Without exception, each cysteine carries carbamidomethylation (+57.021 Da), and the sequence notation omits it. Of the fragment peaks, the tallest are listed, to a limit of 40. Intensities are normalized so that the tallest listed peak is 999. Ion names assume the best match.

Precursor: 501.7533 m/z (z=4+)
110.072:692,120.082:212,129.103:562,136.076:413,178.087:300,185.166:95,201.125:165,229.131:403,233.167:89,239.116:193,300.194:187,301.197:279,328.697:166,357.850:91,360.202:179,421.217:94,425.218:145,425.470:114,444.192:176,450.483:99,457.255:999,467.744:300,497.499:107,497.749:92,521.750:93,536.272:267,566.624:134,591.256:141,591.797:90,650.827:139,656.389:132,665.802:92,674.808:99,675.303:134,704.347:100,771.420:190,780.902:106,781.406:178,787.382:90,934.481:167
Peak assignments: {"y3 +QGR": 360.202, "y4 +P": 457.255, "y4++": 229.131, "y6 +AK": 656.389, "y6++": 328.697, "y7 +D": 771.420, "y8 +Y": 934.481, "y8++": 467.744, "y9++ +H": 536.272, "y9+++": 357.850, "y11++ +TQ": 650.827, "y13++ +FL": 780.902, "y14+++ +H": 566.624, "y14++++": 425.218, "y15++++ +T": 450.483, "b3 +(ac)-YTH": 444.192, "b4 +F": 591.256, "b5 +L": 704.347, "b10++": 674.808, "y10-NH3++": 591.797, "b6-H2O": 787.382, "b10-H2O++": 665.802, "a1": 178.087, "parent-NH3++++": 497.499, "internal TH": 239.116, "Imm-H": 110.072, "Imm-F": 120.082, "Imm-Y": 136.076, "y14++++ iso1": 425.470, "parent-NH3++++ iso1": 497.749, "b10++ iso1": 675.303, "y13++ iso1": 781.406}
Peptide candidates:
  (ac)-YTHFLTQHYDAKPQGR 99%
PTMs: acetylation on the N-terminus | Chemical formula: C91H130N26O26 | Error: +9.5 ppm | Bonds covered: 11 of 15 | Order taken from the database: T6-Q7, A11-K12, Q14-R16

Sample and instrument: Taxonomy: Homo sapiens. Proteolysis was carried out with trypsin. The fragmentation method was HCD.